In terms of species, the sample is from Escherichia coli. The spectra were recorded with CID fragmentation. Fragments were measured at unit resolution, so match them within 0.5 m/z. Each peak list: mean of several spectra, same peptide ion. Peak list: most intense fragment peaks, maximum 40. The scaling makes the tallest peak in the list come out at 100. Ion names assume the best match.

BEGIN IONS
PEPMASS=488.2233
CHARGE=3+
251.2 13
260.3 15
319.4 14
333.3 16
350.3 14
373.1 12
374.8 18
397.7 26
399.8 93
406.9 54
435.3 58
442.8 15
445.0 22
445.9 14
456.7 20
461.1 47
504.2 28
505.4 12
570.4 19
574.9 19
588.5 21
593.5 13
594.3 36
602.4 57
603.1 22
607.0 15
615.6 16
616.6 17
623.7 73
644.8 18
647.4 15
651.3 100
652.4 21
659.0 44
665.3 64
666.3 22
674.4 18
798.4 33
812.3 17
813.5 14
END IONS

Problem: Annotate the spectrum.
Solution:
mz,ion
251.2,b2
260.3,y2
333.3,b6 2+
350.3,b3
397.7,b7-H2O 2+
399.8,y6 2+
406.9,b7 2+
435.3,y7 2+
504.2,y4
505.4,y4 M+1
594.3,b5
602.4,b10 2+
607.0,y10 2+
651.3,y5
652.4,y5 M+1
659.0,b11 2+
665.3,b6
666.3,b6 M+1
798.4,y6
812.3,b7

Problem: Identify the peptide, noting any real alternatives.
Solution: LHVDEAM[Oxidation]M[Oxidation]DEIK, 0.99

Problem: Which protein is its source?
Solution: Signal recognition particle protein (ffh, P0AGD7), residues 195 to 206.

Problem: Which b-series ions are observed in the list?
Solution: b2, b3, b5, b6, b7, b10 and b11.